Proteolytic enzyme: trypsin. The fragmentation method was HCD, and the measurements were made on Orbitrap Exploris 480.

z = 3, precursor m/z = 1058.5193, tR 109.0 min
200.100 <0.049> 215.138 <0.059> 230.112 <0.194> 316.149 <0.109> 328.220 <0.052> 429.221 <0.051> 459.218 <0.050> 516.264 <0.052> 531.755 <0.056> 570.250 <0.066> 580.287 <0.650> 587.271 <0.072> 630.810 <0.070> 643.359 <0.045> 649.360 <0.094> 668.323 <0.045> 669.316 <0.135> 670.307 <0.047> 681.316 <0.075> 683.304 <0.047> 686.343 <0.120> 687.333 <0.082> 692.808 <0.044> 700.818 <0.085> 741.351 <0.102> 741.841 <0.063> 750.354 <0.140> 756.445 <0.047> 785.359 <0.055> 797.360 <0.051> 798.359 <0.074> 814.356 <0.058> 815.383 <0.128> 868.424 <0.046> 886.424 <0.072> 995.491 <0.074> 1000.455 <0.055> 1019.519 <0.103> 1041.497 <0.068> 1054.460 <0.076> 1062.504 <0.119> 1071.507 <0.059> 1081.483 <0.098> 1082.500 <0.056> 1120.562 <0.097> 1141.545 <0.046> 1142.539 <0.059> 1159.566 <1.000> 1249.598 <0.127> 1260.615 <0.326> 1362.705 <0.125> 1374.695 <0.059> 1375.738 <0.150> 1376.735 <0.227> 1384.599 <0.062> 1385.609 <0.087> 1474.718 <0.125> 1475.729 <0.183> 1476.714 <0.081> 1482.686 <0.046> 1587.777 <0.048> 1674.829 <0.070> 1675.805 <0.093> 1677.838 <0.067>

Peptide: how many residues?
Residue count: 31.

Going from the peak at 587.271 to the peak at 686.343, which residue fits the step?
Observed 99.072, residue mass 99.068, matched to valine (V).

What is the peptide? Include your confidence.
  QATSAQVEANASQNVSIDVTPPANVEAGNYK 99%

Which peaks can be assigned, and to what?
  1159.566 y11
  580.287 y11^2
  1260.615 y12
  1475.729 y14 iso1
  669.316 b7-NH3
  815.383 b8
  1474.718 y14
  686.343 b7
  1062.504 y10
  316.149 int(SID)
  1054.460 b11-NH3
  681.316 y6
  798.359 b8-NH3
  886.424 b9
  587.271 b6
  630.810 y12^2
  1674.829 y16
  570.250 b6-NH3
  1142.539 y11-NH3
  1071.507 b11
  531.755 y10^2
  1000.455 b10
  797.360 b8-H2O
  459.218 b5
  200.100 b2
  1587.777 y15
  1482.686 b15-NH3
  1141.545 y11-H2O
  868.424 b9-H2O
  668.323 b7-H2O

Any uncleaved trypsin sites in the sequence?
The peptide contains none.

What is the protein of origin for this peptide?
Alpha-galactosidase NEW3 domain-containing protein (HMPREF2531_04862, A0A139KR39, Bacteroides intestinalis), residues 193 to 223; it is shared, with other genes numbering 4.

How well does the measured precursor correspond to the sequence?
The mass error is +2.8 ppm, as the calculated m/z is 1058.5164.